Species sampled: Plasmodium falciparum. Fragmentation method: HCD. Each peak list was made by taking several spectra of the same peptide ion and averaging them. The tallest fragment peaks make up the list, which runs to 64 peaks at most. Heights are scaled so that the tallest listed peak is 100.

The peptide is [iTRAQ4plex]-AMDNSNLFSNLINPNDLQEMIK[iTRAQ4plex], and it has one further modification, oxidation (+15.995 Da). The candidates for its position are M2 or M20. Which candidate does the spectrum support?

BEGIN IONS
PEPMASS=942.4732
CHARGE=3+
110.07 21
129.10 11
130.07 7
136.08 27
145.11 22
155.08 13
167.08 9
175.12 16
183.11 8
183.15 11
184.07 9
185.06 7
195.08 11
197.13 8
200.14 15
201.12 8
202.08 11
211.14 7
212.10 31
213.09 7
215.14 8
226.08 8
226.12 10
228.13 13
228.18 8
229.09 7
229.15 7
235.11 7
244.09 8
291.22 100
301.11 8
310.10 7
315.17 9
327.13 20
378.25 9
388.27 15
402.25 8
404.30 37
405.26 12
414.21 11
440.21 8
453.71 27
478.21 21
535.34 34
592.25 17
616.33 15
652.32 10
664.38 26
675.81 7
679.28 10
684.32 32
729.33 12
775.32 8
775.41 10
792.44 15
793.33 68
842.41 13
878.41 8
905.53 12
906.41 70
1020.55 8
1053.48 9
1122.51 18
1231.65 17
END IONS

The modification must be on M2, not on M20, to fit y3 at 535.34, b6 at 793.33 and b7 at 906.41. [iTRAQ4plex]-AM[Oxidation]DNSNLFSNLINPNDLQEMIK[iTRAQ4plex], modified at M2.

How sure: secure
What each peak is:
mz,ion
291.22,y1
404.30,y2
535.34,y3
664.38,y4
792.44,y5
905.53,y6
1020.55,y7
1231.65,y9
616.33,y9 2+
478.21,b3
592.25,b4
679.28,b5
793.33,b6
906.41,b7
1053.48,b8
775.41,y5-NH3
414.21,b3-CH4SO
729.33,b6-CH4SO
775.32,b6-H2O
842.41,b7-CH4SO
1122.51,b9-H2O
878.41,a7
184.07,internal-NS-H2O
200.14,internal-NL-CO
202.08,internal-NS
212.10,internal-NP
228.13,internal-NL
235.11,internal-FS
315.17,internal-SNL
327.13,internal-PND
440.21,internal-PNDL
145.11,tag ion